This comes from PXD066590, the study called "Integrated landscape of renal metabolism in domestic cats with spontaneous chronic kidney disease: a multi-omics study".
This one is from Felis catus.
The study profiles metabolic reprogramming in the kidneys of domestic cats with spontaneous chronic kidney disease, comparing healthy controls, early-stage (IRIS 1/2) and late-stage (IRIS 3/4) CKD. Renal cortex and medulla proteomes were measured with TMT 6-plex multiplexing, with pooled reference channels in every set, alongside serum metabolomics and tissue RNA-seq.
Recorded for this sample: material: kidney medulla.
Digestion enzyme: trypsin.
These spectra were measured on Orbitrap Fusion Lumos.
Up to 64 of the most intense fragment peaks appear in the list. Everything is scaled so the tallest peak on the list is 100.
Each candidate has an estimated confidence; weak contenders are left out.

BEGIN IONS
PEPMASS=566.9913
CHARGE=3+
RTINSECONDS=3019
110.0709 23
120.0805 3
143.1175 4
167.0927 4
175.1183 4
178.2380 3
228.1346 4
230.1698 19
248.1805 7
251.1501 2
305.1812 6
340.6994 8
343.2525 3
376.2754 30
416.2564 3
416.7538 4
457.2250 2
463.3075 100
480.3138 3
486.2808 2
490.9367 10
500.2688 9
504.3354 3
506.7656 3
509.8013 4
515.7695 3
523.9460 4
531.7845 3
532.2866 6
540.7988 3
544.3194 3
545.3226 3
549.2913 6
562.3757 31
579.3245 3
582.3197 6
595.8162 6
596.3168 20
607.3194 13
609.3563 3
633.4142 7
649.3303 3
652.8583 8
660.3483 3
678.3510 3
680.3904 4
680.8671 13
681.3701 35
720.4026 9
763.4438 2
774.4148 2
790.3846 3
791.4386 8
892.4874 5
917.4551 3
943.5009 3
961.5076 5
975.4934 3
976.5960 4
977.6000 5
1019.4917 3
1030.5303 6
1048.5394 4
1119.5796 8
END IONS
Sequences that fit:
- LNLEHIATSSAVSK[+229.1629]	near certain
Formula: C71[13C]4H128N19[15N]O24
Theoretical neutral mass: 1697.9515 Da
Precursor error: +0.3 ppm
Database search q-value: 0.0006
Protein: Vacuolar protein sorting-associated protein 35 (VPS35, A0ABI7W6R7)
Location: 398-411
Protein's organism: Felis catus
Observed mass: 1697.952 Da
Order not fixed by the main ion series: L1-N2, L3-H5
Peak assignments:
  110.0709 imm H
  228.1346 b2
  230.1698 cleaved tag
  251.1501 internal HI
  376.2754 y1
  463.3075 y2
  562.3757 y3
  579.3245 a5
  607.3194 b5
  633.4142 y4
  720.4026 b6
  763.4438 a7
  774.4148 b7-NH3
  791.4386 b7
  892.4874 b8
  961.5076 b9-H2O
  1048.5394 b10-H2O
  1119.5796 b11-H2O